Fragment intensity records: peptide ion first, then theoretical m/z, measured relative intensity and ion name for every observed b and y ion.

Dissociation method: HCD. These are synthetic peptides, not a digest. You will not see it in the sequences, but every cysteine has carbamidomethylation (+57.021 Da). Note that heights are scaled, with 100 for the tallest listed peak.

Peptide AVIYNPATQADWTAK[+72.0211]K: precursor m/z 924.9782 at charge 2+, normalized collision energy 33
pk 1288.653 100 <y11>, pk 284.197 42 <b3>, pk 171.113 32 <b2>, pk 1120.563 23 <y9>, pk 705.393 21 <y5>, pk 1402.696 20 <y12>
pk 891.457 19 <y7>, pk 347.229 18 <y2>, pk 519.314 18 <y4>, pk 644.830 17 <y11(2+)>, pk 820.420 16 <y6>, pk 418.266 14 <y3>
pk 1019.516 13 <y8>, pk 1191.600 12 <y10>, pk 1565.759 9 <y13>, pk 147.113 9 <y1>, pk 447.260 4 <b4>, pk 561.303 4 <b5>
pk 658.356 2 <b6>

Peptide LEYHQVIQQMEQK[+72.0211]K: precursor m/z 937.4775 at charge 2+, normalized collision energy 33
pk 347.229 100 <y2>, pk 671.315 97 <b5>, pk 1104.572 96 <y8>, pk 1203.640 87 <y9>, pk 770.383 79 <b6>, pk 883.467 54 <b7>
pk 735.371 50 <y5>, pk 1331.699 49 <y10>, pk 147.113 49 <y1>, pk 543.256 43 <b4>, pk 734.882 37 <y11(2+)>, pk 991.488 33 <y7>
pk 243.134 31 <b2>, pk 1139.584 30 <b9>, pk 1399.667 30 <b11>, pk 863.429 25 <y6>, pk 604.330 24 <y4>, pk 816.414 23 <y12(2+)>
pk 1011.526 21 <b8>, pk 1527.726 20 <b12>, pk 475.287 19 <y3>, pk 1468.758 16 <y11>, pk 1270.625 14 <b10>

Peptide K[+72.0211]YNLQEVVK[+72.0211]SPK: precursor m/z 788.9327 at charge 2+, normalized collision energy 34
pk 478.230 100 <b3>, pk 1213.679 91 <y10>, pk 331.198 86 <y3>, pk 364.187 83 <b2>, pk 244.166 79 <y2>, pk 986.552 66 <y8>
pk 531.314 65 <y4>, pk 858.493 62 <y7>, pk 1099.636 50 <y9>, pk 147.113 46 <y1>, pk 630.382 45 <y5>, pk 729.451 37 <y6>
pk 591.314 33 <b4>, pk 1376.742 21 <y11>

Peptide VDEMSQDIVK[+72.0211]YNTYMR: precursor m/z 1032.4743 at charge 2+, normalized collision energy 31
pk 1146.561 100 <y8>, pk 1047.493 99 <y7>, pk 344.145 78 <b3>, pk 847.377 74 <y6>, pk 684.313 44 <y5>, pk 1589.763 40 <y12>
pk 215.103 37 <b2>, pk 1374.672 31 <y10>, pk 175.119 26 <y1>, pk 475.186 26 <b4>, pk 1502.731 23 <y11>, pk 570.270 18 <y4>
pk 469.223 17 <y3>, pk 805.303 13 <b7>, pk 1259.645 12 <y9>, pk 918.387 12 <b8>, pk 306.159 11 <y2>, pk 562.218 9 <b5>
pk 1017.456 6 <b9>, pk 982.940 5 <y15(2+)>, pk 795.385 2 <y12(2+)>, pk 1720.803 2 <y13>, pk 945.418 1 <b15(2+)>, pk 573.784 1 <y8(2+)>

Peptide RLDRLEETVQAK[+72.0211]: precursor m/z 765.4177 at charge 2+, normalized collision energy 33
pk 620.836 100 <b10(2+)>, pk 1145.616 68 <y9>, pk 385.219 66 <b3>, pk 290.171 61 <y2>, pk 219.134 57 <y1>, pk 656.354 38 <b11(2+)>
pk 456.749 30 <b7(2+)>, pk 556.807 29 <b9(2+)>, pk 507.272 19 <b8(2+)>, pk 418.230 15 <y3>, pk 783.447 13 <b6>, pk 392.227 12 <b6(2+)>
pk 1112.606 11 <b9>, pk 1311.702 11 <b11>, pk 1260.643 9 <y10>, pk 1373.727 9 <y11>, pk 912.490 8 <b7>, pk 618.346 6 <y5>
pk 270.192 5 <b2>, pk 1240.664 5 <b10>, pk 541.320 5 <b4>, pk 517.298 4 <y4>

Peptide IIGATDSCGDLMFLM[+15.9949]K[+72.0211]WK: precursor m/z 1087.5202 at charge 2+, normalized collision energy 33
pk 533.308 100 <y3>, pk 680.344 91 <y4>, pk 333.192 83 <y2>, pk 940.496 77 <y6>, pk 793.428 46 <y5>, pk 147.113 39 <y1>
pk 284.197 31 <b3>, pk 227.175 8 <b2>, pk 355.234 8 <b4>, pk 658.341 5 <b7>, pk 571.309 5 <b6>

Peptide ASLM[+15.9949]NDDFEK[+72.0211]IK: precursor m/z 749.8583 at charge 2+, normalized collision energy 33
pk 1080.521 100 <y8>, pk 147.113 54 <y1>, pk 851.451 44 <y6>, pk 1227.556 42 <y9>, pk 460.313 42 <y3>, pk 966.478 36 <y7>
pk 589.356 28 <y4>, pk 272.160 27 <b3>, pk 736.424 21 <y5>, pk 260.197 20 <y2>, pk 670.824 16 <y10(2+)>, pk 614.282 11 <y9(2+)>
pk 159.076 10 <b2>

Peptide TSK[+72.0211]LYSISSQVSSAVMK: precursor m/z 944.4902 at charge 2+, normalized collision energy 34
pk 389.203 100 <b3>, pk 1023.514 84 <y10>, pk 1223.630 83 <y12>, pk 1386.693 64 <y13>, pk 622.323 38 <y6>, pk 936.482 27 <y9>
pk 502.287 25 <b4>, pk 1136.598 24 <y11>, pk 278.153 23 <y2>, pk 1499.777 21 <y14>, pk 535.291 19 <y5>, pk 147.113 18 <y1>
pk 377.222 17 <y3>, pk 721.391 17 <y7>, pk 448.259 13 <y4>, pk 849.450 12 <y8>, pk 189.087 8 <b2>, pk 584.298 7 <b10(2+)>
pk 850.450 5 <y15(2+)>

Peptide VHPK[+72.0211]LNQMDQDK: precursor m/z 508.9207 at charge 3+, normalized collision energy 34
pk 237.135 100 <b2>, pk 505.225 99 <y4>, pk 534.303 64 <b4>, pk 636.266 64 <y5>, pk 647.388 44 <b5>, pk 262.140 37 <y2>
pk 390.198 23 <y3>, pk 147.113 22 <y1>, pk 267.655 22 <b4(2+)>, pk 761.430 14 <b6>, pk 878.367 13 <y7>, pk 764.324 13 <y6>
pk 889.489 12 <b7>, pk 381.219 10 <b6(2+)>, pk 445.248 7 <b7(2+)>, pk 324.197 4 <b5(2+)>, pk 644.814 4 <y10(2+)>, pk 334.187 3 <b3>
pk 1191.567 3 <y9>

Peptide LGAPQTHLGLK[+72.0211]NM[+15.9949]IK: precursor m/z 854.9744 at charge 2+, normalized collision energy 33
pk 734.403 100 <y12(2+)>, pk 891.497 80 <y7>, pk 171.113 50 <b2>, pk 1004.581 50 <y8>, pk 818.452 47 <b8>, pk 705.368 46 <b7>
pk 147.113 43 <y1>, pk 1141.640 39 <y9>, pk 1242.688 32 <y10>, pk 988.557 29 <b10>, pk 260.197 26 <y2>, pk 242.150 25 <b3>
pk 1188.674 23 <b11>, pk 725.380 23 <b13(2+)>, pk 521.275 22 <y4>, pk 407.232 20 <y3>, pk 1302.716 18 <b12>, pk 721.391 17 <y5>
pk 769.922 15 <y13(2+)>, pk 651.862 14 <b12(2+)>, pk 875.473 14 <b9>, pk 594.840 12 <b11(2+)>, pk 1449.752 11 <b13>, pk 621.847 10 <y10(2+)>
pk 467.261 10 <b5>, pk 834.475 10 <y6>, pk 1467.799 9 <y12>, pk 798.432 8 <y14(2+)>, pk 568.309 8 <b6>, pk 685.877 8 <y11(2+)>
pk 339.203 8 <b4>, pk 1370.746 7 <y11>, pk 571.324 7 <y9(2+)>, pk 353.188 5 <b7(2+)>

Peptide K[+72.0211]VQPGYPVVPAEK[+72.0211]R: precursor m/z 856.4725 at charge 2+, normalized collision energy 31
pk 967.557 100 <y8>, pk 1284.695 93 <y11>, pk 428.250 58 <b3>, pk 672.367 56 <y5>, pk 300.192 47 <b2>, pk 175.119 32 <y1>
pk 771.436 15 <y6>, pk 484.282 12 <y8(2+)>, pk 375.235 12 <y2>, pk 1412.753 11 <y12>, pk 745.388 8 <b6>, pk 769.417 6 <b13(2+)>
pk 1130.620 5 <y9>, pk 582.325 4 <b5>, pk 575.315 4 <y4>, pk 1337.710 3 <b12>, pk 842.441 3 <b7>, pk 504.278 2 <y3>
pk 1208.667 1 <b11>, pk 594.325 1 <y10(2+)>, pk 870.504 1 <y7>, pk 941.509 1 <b8>, pk 471.258 1 <b8(2+)>